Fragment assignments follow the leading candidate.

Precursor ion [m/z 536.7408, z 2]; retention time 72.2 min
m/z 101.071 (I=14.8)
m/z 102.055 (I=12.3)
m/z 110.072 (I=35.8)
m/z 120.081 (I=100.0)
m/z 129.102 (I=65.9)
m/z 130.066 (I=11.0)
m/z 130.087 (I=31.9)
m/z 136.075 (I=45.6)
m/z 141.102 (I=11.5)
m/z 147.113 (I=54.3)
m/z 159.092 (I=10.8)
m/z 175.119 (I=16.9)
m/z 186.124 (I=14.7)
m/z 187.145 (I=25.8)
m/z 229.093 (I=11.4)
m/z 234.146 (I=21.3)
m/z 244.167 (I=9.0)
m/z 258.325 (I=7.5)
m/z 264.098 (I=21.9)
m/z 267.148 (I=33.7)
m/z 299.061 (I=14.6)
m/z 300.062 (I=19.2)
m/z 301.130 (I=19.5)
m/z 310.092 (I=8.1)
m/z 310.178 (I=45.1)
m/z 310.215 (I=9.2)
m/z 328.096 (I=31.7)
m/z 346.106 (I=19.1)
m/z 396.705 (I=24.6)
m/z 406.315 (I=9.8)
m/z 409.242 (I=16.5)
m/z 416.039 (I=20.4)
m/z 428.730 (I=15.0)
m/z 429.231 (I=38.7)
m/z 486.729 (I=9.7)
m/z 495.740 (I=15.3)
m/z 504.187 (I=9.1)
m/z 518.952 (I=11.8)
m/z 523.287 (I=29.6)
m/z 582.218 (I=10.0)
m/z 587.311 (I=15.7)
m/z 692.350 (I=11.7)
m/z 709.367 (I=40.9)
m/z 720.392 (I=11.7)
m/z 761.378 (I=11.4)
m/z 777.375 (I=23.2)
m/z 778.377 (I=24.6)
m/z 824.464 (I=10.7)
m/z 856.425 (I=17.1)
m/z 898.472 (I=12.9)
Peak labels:
147.113	y1 +K
310.178	y2 +Y
409.242	y3 +V
523.287	y4 +N
709.367	y5 +W
129.102	y1-H2O
130.087	y1-NH3
346.106	b3-H2O
102.055	a1
136.075	imm Y
159.092	imm W
Peptide call: ESM(+15.99)WNVYK (confident)
PTMs: oxidation on M3
Formula: C48H69N11O15S
Calculated mass: 1071.4695 Da
Precursor error: -2.3 ppm
Backbone bonds with an ion: 5 of 7
Protein match: Acyl-coenzyme A oxidase (POX1, P13711)
Measured neutral mass: 1071.467 Da
Residues whose order the peaks leave open: E1-M3

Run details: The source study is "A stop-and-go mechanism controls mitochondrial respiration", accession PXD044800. Sample species: Saccharomyces cerevisiae. Sample details: material: mitochondria. Proteins were subjected to digestion with trypsin. MS/MS acquired on Orbitrap Exploris 480.